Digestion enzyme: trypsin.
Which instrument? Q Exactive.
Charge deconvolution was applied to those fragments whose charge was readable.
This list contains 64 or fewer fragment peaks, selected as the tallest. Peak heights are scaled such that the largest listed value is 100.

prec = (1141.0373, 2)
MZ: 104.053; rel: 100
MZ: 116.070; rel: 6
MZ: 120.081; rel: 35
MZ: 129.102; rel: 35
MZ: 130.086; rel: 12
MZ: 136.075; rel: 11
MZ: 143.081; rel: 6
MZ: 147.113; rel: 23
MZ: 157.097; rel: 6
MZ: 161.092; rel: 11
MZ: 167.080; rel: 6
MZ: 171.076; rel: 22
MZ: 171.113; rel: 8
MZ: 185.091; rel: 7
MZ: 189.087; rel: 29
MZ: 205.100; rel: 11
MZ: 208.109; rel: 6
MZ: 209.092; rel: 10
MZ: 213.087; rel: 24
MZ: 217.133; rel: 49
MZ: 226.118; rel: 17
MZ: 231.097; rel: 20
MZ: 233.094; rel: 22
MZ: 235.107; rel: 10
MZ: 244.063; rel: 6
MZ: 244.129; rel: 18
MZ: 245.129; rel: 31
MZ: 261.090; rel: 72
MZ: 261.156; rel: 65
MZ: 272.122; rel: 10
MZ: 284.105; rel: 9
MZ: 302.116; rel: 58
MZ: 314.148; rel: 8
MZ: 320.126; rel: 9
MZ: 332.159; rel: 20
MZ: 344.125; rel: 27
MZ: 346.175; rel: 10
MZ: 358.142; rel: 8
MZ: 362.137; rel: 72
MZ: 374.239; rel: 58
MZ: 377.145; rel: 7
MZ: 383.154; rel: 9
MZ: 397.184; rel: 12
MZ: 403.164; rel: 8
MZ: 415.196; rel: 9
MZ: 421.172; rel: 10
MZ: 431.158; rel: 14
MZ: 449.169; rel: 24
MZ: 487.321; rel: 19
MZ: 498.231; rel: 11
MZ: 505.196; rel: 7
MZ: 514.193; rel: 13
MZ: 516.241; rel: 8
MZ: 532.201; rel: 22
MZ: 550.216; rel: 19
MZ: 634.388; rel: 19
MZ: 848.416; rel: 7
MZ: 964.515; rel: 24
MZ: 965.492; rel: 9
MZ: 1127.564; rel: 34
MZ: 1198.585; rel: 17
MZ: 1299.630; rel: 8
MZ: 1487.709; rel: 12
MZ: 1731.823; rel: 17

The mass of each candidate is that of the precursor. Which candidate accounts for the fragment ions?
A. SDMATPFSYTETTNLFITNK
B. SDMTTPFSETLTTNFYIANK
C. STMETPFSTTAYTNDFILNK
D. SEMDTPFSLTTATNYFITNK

(C)

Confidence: 99%
Peak annotations:
104.053: immonium M
120.081: immonium F
129.102: y1-18
130.086: y1-17
136.075: immonium Y
147.113: y1
161.092: a2
171.076: b2-18
189.087: b2
205.100: internal TM-28
213.087: internal ET-18
217.133: internal PF-28
231.097: internal ET
233.094: internal TM
235.107: internal FS
244.129: y2-17
245.129: internal PF
261.090: internal ME
261.156: y2
302.116: b3-18
314.148: internal PFS-18
320.126: b3
332.159: internal PFS
344.125: internal TME-18
346.175: internal TPF
362.137: internal TME
374.239: y3
377.145: internal NDF
421.172: a4
431.158: b4-18
449.169: b4
487.321: y4
532.201: b5-18
550.216: b5
634.388: y5
964.515: y8
1127.564: y9
1487.709: y13